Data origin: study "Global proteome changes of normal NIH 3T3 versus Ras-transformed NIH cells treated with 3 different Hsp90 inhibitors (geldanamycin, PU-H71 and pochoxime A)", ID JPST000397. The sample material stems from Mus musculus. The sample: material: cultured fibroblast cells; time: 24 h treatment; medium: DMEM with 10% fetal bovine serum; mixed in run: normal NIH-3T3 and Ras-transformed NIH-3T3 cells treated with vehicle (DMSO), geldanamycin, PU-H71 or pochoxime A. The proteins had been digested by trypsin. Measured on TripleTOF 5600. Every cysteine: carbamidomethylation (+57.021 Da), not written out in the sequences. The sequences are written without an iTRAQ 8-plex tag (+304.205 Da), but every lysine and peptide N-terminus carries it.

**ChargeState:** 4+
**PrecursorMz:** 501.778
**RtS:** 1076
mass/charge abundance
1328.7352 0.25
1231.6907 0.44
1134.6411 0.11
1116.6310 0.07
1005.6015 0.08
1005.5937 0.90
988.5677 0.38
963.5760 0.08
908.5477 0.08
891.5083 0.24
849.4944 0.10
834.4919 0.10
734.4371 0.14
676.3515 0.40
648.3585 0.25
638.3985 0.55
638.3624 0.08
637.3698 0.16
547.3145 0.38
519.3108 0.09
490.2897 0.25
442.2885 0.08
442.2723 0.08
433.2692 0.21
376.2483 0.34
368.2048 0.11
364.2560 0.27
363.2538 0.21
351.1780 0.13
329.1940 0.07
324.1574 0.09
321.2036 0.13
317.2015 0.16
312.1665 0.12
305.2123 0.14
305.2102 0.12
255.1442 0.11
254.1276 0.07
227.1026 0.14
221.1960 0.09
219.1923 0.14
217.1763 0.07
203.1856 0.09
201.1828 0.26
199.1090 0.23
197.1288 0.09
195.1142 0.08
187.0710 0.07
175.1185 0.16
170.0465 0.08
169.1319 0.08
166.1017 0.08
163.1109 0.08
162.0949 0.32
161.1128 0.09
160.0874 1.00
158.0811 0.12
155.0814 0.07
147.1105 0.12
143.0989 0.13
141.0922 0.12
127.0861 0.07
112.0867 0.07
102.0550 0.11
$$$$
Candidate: AGGGEPPEPGGRPVLGPR
Match probability: 99%
Molecular formula: C80[13C]7H142N27[15N]O26; Monoisotopic mass: 2003.0855 Da; Matched intensity: 59%; Bonds covered: 13 of 17; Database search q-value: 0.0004; Neutral mass: 2003.083 Da
Assigned peaks: 102.06 = immonium E, 112.09 = immonium R-NH3, 127.09 = int PG-CO, 155.08 = int PG, 169.13 = int PV-CO, 175.12 = y1, 187.07 = int GE, 195.11 = int PP, 197.13 = int PV, 199.11 = int EP-CO, 227.10 = int EP, 255.14 = y2-NH3, 305.21 = whole tag, 312.17 = y3-NH3, 324.16 = int EPP, 329.19 = y3, 368.20 = int PGGR, 376.25 = b1, 433.27 = b2, 442.27 = y4, 490.29 = b3, 547.31 = b4, 638.40 = y6, 648.36 = a5, 676.35 = b5, 834.49 = y8-NH3, 891.51 = y9-NH3, 908.55 = y9, 988.57 = y10-NH3, 1005.59 = y10, 1116.63 = y11-H2O, 1134.64 = y11, 1231.69 = y12, 1328.74 = y13